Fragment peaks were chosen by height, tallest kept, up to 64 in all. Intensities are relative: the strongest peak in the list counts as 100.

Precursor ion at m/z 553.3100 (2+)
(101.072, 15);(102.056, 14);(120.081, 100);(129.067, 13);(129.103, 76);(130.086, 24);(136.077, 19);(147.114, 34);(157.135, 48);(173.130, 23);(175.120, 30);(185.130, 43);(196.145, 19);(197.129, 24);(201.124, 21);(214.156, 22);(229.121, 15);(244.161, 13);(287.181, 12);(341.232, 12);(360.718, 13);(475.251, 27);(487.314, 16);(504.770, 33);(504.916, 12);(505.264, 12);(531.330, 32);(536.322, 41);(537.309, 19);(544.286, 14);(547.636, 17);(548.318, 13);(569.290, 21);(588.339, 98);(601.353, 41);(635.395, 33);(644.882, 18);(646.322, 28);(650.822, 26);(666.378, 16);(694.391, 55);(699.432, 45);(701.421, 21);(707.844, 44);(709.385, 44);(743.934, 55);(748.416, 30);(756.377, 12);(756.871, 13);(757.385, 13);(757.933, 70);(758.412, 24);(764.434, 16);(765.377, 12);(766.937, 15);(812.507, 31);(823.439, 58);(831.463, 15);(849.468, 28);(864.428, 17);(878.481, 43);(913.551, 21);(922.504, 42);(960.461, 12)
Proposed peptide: AGVNEVTIFR, very high
PTMs: none
Bond coverage: 6 of 9
Protein: Bacterial regulatory proteins, tetR family (DEACI_0232, A0A8S0XA95)
Residues: 42-51
Observed mass: 1104.605 Da
Order not fixed by the main ion series: A1-G2, T7-F9
Peak identities: {"175.120": "y1 +R", "536.322": "y4 +TIF", "635.395": "y5 +V", "764.434": "y6 +E", "878.481": "y7 +N", "129.067": "b2 +AG", "101.072": "a2", "102.056": "imm E", "120.081": "imm F"}

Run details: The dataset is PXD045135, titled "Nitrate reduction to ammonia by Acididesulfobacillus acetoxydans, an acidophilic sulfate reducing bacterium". Material from Acididesulfobacillus acetoxydans was analysed. Sample details: strain: DSM 29876; material: cells; medium: anoxic basal medium with glycerol and yeast extract; time: mid-exponential phase; treatment: nitrate as electron acceptor (20 mM nitrate). Digestion: trypsin. Acquisition details: instrument Orbitrap Exploris 480, fragmentation HCD.